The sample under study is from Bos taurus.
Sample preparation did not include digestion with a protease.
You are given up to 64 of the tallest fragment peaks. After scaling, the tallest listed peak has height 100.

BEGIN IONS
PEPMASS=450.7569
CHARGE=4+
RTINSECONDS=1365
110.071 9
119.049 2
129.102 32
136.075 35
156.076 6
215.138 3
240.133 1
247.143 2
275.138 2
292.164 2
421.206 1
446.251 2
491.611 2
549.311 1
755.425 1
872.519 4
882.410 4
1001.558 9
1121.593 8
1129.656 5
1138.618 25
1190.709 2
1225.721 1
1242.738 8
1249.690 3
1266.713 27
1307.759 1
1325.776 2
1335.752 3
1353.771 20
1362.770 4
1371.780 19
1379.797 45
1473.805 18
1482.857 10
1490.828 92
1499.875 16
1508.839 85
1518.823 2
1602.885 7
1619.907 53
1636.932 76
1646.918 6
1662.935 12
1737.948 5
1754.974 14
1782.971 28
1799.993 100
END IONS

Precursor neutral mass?
It is 1798.998 Da, since (m/z − 1.00728) × 4 gives that value.

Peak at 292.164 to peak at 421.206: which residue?
For a gap of 129.042, the match is glutamate (E), with residue mass 129.043.

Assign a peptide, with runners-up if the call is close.
YKELKHERLRKYH (0.99)

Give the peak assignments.
1799.99,precursor
1490.83,y11-H2O
1508.84,y11
1636.93,y12
1619.91,y12-NH3
1379.80,y10
136.08,imm. Y
1266.71,y9
1138.62,y8
1353.77,b10
110.07,imm. H
1001.56,y7
1121.59,y8-NH3
156.08,y1
872.52,y6
1362.77,y10-NH3
1249.69,y9-NH3
1335.75,b10-H2O
292.16,b2
275.14,b2-NH3
446.25,precursor-H2O^4
1325.78,a10
421.21,b3